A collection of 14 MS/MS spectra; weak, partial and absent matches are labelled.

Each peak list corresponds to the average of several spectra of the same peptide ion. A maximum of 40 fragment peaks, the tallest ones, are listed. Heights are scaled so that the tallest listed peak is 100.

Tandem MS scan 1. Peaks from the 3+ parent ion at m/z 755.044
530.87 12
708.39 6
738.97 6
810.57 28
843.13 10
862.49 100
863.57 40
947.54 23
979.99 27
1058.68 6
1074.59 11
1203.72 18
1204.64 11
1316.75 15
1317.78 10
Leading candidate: (itraq8)-LAEEDPDEIHDDEK(itraq8)
Conf.: probable
Calculated monoisotopic mass: 2262.1113 Da | Intensity explained: 83% | Cleavages seen: 5 of 13 | Residues whose order the peaks leave open: L1-D5, P6-D7, D11-K14
Marked peaks:
- 810.57: y4
- 947.54: y5 +H
- 530.87: y6²⁺ +I
- 862.49: b5
- 1074.59: b7 +PD
- 1203.72: b8 +E
- 1316.75: b9 +I
- 863.57: b5 M+1
- 1204.64: b8 M+1
- 1317.78: b9 M+1

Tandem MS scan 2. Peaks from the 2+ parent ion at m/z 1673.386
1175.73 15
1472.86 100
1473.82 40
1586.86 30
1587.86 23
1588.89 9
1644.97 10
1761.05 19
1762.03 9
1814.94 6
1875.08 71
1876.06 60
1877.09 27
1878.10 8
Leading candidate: (itraq8)-QVVALC(cam)QAPFLLDDPNVGMLFPADAIAR
Conf.: uncertain
Marked peaks:
- 1586.86: y15
- 1814.94: y17 +LD
- 1644.97: b12
- 1875.08: b14 +DD
- 1587.86: y15 M+1
- 1876.06: b14 M+1

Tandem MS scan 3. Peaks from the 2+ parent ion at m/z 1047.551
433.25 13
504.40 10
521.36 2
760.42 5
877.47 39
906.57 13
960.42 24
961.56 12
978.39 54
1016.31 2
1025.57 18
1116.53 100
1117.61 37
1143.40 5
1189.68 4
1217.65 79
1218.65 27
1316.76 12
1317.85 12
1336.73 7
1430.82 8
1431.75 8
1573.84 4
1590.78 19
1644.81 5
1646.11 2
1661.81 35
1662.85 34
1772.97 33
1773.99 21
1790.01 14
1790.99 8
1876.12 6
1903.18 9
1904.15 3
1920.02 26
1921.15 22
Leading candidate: (itraq8)-QAC(cam)NVTPLFNELIDR
Conf.: secure
Calculated monoisotopic mass: 2093.0882 Da | Intensity explained: 80% | Cleavages seen: 8 of 14 | Residues whose order the peaks leave open: P7-L8, F9-D14
Marked peaks:
- 906.57: y7
- 1116.53: y9 +PL
- 1217.65: y10 +T
- 1316.76: y11 +V
- 1430.82: y12 +N
- 1590.78: y13 +C(cam)
- 1661.81: y14 +A
- 433.25: b1 +(itraq8)-Q
- 504.40: b2 +A
- 877.47: b5 +C(cam)NV
- 978.39: b6 +T
- 1920.02: b14
- 1573.84: y13-NH3
- 1644.81: y14-NH3
- 760.42: b4-H2O
- 960.42: b6-H2O
- 1431.75: b10-H2O
- 1117.61: y9 M+1
- 1218.65: y10 M+1
- 1317.85: y11 M+1
- 1662.85: y14 M+1
- 1921.15: b14 M+1

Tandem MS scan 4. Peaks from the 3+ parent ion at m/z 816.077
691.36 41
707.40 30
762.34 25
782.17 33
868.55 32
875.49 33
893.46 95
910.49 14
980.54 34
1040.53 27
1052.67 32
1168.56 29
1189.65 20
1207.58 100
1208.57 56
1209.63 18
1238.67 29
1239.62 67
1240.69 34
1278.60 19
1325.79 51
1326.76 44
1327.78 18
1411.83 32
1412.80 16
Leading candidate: (itraq8)-GMVDSVFQAPMGTGTHHAVLS
Conf.: probable
Calculated monoisotopic mass: 2445.2088 Da | Intensity explained: 55% | Cleavages seen: 5 of 20 | Residues whose order the peaks leave open: G1-D4, S5-V6, P10-S21
Marked peaks:
- 1207.58: y12
- 1278.60: y13 +A
- 707.40: b4
- 893.46: b6 +SV
- 1040.53: b7 +F
- 1168.56: b8 +Q
- 1239.62: b9 +A
- 1189.65: y12-H2O
- 875.49: b6-H2O
- 1208.57: y12 M+1
- 1240.69: b9 M+1

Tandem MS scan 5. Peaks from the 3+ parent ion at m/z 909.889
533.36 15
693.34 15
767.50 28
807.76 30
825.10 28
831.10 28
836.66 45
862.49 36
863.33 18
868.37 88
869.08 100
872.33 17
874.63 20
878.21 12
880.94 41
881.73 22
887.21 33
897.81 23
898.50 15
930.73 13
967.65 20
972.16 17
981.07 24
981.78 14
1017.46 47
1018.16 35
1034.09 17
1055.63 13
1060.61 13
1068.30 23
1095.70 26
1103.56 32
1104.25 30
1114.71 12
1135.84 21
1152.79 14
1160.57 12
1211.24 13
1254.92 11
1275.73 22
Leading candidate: (itraq8)-LILM(ox)GVINTPLQFVTPLVILGR
Conf.: probable
Calculated monoisotopic mass: 2726.6439 Da | Intensity explained: 31% | Cleavages seen: 7 of 21 | Residues whose order the peaks leave open: L1-I7, N8-T9, P10-Q12, P16-V18, I19-R22
Marked peaks:
- 767.50: y7
- 868.37: y8 +T
- 967.65: y9 +V
- 1114.71: y10 +F
- 1060.61: b7
- 1275.73: b9 +NT
- 807.76: b12²⁺ +PLQ
- 880.94: b13²⁺ +F
- 930.73: b14²⁺ +V
- 981.07: b15²⁺ +T
- 1135.84: b18²⁺ +PLV
- 972.16: b15-H2O²⁺

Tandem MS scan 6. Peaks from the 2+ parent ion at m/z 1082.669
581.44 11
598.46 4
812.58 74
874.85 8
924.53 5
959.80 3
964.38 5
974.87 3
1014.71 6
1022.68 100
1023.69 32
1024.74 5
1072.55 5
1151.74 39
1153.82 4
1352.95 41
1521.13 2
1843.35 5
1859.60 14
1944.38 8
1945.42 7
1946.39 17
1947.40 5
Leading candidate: (itraq8)-LYK(itraq8)EPIPVTQLVR
Conf.: probable
Calculated monoisotopic mass: 2163.3241 Da | Intensity explained: 75% | Cleavages seen: 4 of 12 | Residues whose order the peaks leave open: L1-Y2, P5-I6, P7-R13
Marked peaks:
- 812.58: y7
- 1022.68: y9 +PI
- 1151.74: y10 +E
- 581.44: b2 +(itraq8)-LY
- 1352.95: b6
- 598.46: y5-H2O
- 1521.13: a8
- 1023.69: y9 M+1

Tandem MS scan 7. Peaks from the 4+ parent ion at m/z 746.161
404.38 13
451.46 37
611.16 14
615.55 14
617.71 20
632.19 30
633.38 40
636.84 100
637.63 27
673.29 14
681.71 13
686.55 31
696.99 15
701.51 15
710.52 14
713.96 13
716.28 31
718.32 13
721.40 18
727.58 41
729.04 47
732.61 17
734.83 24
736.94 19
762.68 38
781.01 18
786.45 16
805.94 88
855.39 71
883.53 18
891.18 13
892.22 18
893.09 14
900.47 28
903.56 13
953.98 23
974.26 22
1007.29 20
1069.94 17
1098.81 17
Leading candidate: (itraq8)-LALALGDENAVSMPVAAAANEAFK(itraq8)
Conf.: probable
Calculated monoisotopic mass: 2980.6153 Da | Intensity explained: 34% | Cleavages seen: 9 of 23 | Residues whose order the peaks leave open: L1-A4, D7-N9, P14-F23
Marked peaks:
- 451.46: y1 +K(itraq8)
- 696.99: y11²⁺
- 762.68: y12²⁺ +M
- 805.94: y13²⁺ +S
- 855.39: y14²⁺ +V
- 891.18: y15²⁺ +A
- 1069.94: y18²⁺ +DEN
- 1098.81: y19²⁺ +G
- 673.29: b4
- 786.45: b5 +L
- 686.55: b11²⁺

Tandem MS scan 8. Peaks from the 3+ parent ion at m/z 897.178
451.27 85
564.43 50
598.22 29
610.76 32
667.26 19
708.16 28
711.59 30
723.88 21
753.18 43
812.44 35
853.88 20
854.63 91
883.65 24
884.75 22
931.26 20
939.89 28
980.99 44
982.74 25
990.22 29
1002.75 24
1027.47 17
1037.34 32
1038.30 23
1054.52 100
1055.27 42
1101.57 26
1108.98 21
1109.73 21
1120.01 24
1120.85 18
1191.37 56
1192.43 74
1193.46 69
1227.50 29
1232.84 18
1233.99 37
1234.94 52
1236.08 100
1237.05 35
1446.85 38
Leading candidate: (itraq8)-GDGLM(ox)LNQALINFGLTFLK(itraq8)
Conf.: probable
Calculated monoisotopic mass: 2688.5134 Da | Intensity explained: 43% | Cleavages seen: 8 of 18 | Residues whose order the peaks leave open: G1-A9, N12-F13, G14-L15
Marked peaks:
- 451.27: y1 +K(itraq8)
- 564.43: y2 +L
- 711.59: y3 +F
- 812.44: y4 +T
- 982.74: y6 +GL
- 610.76: b9²⁺
- 667.26: b10²⁺ +L
- 1446.85: b11 +I
- 723.88: b11²⁺
- 854.63: b13²⁺ +NF
- 990.22: b16²⁺ +GLT
- 1120.01: b18²⁺ +FL
- 980.99: b16-H2O²⁺
- 1054.52: b17-H2O²⁺
- 939.89: b15²⁺ or y14-H2O²⁺

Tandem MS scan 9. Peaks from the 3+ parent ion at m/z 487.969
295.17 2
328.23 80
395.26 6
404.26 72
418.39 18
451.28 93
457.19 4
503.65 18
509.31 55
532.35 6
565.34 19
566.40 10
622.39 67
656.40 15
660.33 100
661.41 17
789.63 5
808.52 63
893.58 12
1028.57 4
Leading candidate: (itraq8)-LIEFFGK(itraq8)
Conf.: probable
Calculated monoisotopic mass: 1460.8853 Da | Intensity explained: 59% | Cleavages seen: 4 of 6 | Residues whose order the peaks leave open: I2-E3, F5-G6
Marked peaks:
- 451.28: y1 +K(itraq8)
- 328.23: y3²⁺ +FG
- 418.39: b1 +(itraq8)-L
- 660.33: b3 +IE
- 404.26: b4²⁺ +F
- 457.19: y5-H2O²⁺
- 789.63: b4-H2O
- 395.26: b4-H2O²⁺
- 661.41: b3 M+1

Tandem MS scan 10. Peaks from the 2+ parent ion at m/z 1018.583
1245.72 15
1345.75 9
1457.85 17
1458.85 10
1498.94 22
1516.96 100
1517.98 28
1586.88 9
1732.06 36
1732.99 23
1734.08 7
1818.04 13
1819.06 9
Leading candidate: (itraq8)-TDPNQNTGIVIQK(itraq8)
Conf.: uncertain
Marked peaks:
- 1245.72: b9
- 1457.85: b11 +VI
- 1498.94: y11-NH3
- 1458.85: b11 M+1

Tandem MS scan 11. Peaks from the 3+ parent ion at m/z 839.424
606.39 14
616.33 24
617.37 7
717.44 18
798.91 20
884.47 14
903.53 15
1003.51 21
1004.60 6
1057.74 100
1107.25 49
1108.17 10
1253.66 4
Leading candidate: (itraq8)-DSVFPNSDSFLTGQTNVVER
Conf.: probable
Calculated monoisotopic mass: 2515.2498 Da | Intensity explained: 92% | Cleavages seen: 7 of 19 | Residues whose order the peaks leave open: D1-V3, F4-S9, F10-L11, T12-Q14, N16-V17, E19-R20
Marked peaks:
- 616.33: y5
- 717.44: y6 +T
- 1003.51: y9 +TGQ
- 606.39: b3 +(itraq8)-DSV
- 1253.66: b9
- 1057.74: b17²⁺
- 1107.25: b18²⁺ +V
- 884.47: y8-H2O
- 798.91: b12-H2O²⁺
- 617.37: y5 M+1
- 1004.60: y9 M+1

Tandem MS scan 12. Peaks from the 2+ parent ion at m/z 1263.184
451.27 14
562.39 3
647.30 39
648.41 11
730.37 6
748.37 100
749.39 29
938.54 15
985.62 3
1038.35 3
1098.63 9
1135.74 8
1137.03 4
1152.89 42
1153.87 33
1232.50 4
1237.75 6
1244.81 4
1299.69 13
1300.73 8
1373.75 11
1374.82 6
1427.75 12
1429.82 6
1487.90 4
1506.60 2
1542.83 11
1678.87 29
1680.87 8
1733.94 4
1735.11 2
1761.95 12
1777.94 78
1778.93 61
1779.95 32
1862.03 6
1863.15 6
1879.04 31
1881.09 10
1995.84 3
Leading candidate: (itraq8)-NLDYQTLFQNHVPAEK(itraq8)
Conf.: secure
Calculated monoisotopic mass: 2524.3535 Da | Intensity explained: 72% | Cleavages seen: 8 of 15 | Residues whose order the peaks leave open: N1-D3, Y4-Q5, T6-L7, N10-H11, P13-E15
Marked peaks:
- 451.27: y1 +K(itraq8)
- 748.37: y4 +PAE
- 1098.63: y7 +NHV
- 1373.75: y9 +FQ
- 1879.04: y13
- 647.30: b3 +(itraq8)-NLD
- 938.54: b5 +YQ
- 1299.69: b8 +TLF
- 1427.75: b9 +Q
- 1678.87: b11 +NH
- 1777.94: b12 +V
- 562.39: y2-H2O
- 730.37: y4-H2O
- 1862.03: y13-NH3
- 1135.74: b7-NH3
- 648.41: b3 M+1
- 749.39: y4 M+1
- 1300.73: b8 M+1
- 1374.82: y9 M+1
- 1778.93: b12 M+1
- 1863.15: y13-NH3 M+1

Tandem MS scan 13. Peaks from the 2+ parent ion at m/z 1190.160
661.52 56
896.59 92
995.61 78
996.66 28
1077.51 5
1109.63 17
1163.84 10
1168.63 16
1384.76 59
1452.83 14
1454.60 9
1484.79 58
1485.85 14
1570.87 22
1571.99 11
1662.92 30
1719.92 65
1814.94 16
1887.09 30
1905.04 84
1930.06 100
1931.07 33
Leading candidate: (itraq8)-AVWGPLNQTIVSGGEDK(itraq8)
Conf.: probable
Calculated monoisotopic mass: 2378.3055 Da | Intensity explained: 51% | Cleavages seen: 5 of 16 | Residues whose order the peaks leave open: A1-V2, G4-I10, G13-K17
Marked peaks:
- 896.59: y6
- 995.61: y7 +V
- 1905.04: y15
- 661.52: b3 +(itraq8)-AVW
- 1384.76: b10
- 1570.87: b12 +VS
- 996.66: y7 M+1
- 1571.99: b12 M+1

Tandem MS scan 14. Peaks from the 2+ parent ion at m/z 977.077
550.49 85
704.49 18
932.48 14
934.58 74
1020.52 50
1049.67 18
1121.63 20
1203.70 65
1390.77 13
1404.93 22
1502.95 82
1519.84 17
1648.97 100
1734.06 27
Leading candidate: (itraq8)-LAGASEADIATVVK(itraq8)
Conf.: probable
Calculated monoisotopic mass: 1952.1404 Da | Intensity explained: 59% | Cleavages seen: 6 of 13 | Residues whose order the peaks leave open: L1-S5, E6-A7, I9-A10, T11-V12
Marked peaks:
- 550.49: y2 +VK(itraq8)
- 934.58: y6
- 1049.67: y7 +D
- 704.49: b5
- 1203.70: b10
- 1502.95: b13 +TVV
- 1390.77: y11-NH3

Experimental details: The sample was obtained from Arabidopsis thaliana. Peptide fragmentation: CID. Low-resolution MS/MS; allow 0.5 m/z on fragment masses.